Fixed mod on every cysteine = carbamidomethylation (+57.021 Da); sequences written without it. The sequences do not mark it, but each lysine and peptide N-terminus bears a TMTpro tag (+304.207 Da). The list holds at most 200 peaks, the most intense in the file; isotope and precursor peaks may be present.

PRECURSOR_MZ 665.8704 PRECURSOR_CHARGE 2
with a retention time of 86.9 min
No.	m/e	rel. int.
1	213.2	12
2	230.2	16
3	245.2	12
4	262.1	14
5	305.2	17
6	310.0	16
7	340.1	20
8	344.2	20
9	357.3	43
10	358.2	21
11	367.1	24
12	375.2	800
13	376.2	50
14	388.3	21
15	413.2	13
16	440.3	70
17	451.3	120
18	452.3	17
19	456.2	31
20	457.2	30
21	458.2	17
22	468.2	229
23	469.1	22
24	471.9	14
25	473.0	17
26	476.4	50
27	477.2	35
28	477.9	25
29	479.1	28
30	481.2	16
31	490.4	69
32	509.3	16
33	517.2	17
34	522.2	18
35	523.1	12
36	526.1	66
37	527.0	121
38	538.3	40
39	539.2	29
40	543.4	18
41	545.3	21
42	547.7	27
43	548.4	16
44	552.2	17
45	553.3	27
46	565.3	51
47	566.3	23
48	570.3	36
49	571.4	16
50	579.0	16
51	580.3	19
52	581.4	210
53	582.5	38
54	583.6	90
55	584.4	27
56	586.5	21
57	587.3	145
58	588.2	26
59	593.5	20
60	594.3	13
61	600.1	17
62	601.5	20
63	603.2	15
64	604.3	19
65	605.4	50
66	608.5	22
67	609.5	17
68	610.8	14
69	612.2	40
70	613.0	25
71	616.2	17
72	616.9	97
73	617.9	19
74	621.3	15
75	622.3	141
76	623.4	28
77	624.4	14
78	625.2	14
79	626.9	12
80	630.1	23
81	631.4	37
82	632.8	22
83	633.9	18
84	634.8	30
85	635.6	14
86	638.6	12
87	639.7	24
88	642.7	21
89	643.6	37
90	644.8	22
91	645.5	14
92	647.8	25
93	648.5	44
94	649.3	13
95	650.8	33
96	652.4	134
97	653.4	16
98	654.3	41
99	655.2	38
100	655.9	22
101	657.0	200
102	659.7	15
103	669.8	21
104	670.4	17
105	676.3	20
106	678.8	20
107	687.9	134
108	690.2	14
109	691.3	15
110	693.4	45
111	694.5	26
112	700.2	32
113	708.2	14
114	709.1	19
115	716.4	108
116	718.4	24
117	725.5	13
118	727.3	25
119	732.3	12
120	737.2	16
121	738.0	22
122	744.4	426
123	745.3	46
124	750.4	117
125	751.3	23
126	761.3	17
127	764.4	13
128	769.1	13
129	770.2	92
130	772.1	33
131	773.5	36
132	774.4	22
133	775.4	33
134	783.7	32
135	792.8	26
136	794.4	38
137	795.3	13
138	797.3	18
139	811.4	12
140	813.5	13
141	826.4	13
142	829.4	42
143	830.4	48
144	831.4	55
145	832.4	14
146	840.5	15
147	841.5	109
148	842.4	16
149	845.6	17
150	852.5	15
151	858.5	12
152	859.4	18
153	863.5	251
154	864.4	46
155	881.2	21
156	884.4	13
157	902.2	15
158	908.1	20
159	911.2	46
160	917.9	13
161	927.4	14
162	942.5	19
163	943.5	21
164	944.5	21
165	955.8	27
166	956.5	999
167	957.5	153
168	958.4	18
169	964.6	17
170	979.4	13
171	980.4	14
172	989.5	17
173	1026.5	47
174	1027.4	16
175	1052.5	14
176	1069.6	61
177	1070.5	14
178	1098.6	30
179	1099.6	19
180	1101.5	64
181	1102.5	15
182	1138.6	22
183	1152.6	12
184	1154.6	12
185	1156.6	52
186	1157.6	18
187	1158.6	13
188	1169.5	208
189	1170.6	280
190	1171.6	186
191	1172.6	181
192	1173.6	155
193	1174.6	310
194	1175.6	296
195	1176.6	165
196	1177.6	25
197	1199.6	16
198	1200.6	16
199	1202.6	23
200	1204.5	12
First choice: YLYPDLSR
Reliability: high
Theoretical neutral mass: 1329.7253 Da; Precursor mass error: +0.7 ppm; Intensity explained: 41%; Protein: Sodium- and chloride-dependent GABA transporter 3 (Slc6a11, P31647); Position in protein: 280-287
Explained peaks:
956.5	b5
375.2	y3
744.4	b3
863.5	y7
468.2	b1
581.4	b2
657.0	precursor-H2O²⁺
957.5	b5 isotope
587.3	y5
750.4	y6
841.5	b4
716.4	a3
440.3	a1
1069.6	b6
1156.6	b7
376.2	y3 isotope
745.3	b3 isotope
864.4	y7 isotope
357.3	y3-H2O
582.5	b2 isotope
553.3	a2
588.2	y5 isotope
751.3	y6 isotope
469.1	b1 isotope
1138.6	b7-H2O
1157.6	b7 isotope
842.4	b4 isotope
1070.5	b6 isotope

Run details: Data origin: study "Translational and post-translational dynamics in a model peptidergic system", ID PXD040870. The sample comes from Rattus norvegicus. Sample conditions: strain: Sprague Dawley; material: supraoptic nucleus (neuronal cell bodies); group: treatments mixed within TMT plex: control and 48 h water deprivation; fraction: 13. The protein sample was treated with trypsin for digestion. Spectra were acquired by CID fragmentation; the instrument was Orbitrap Fusion Lumos. Low-resolution MS/MS; allow 0.5 m/z on fragment masses.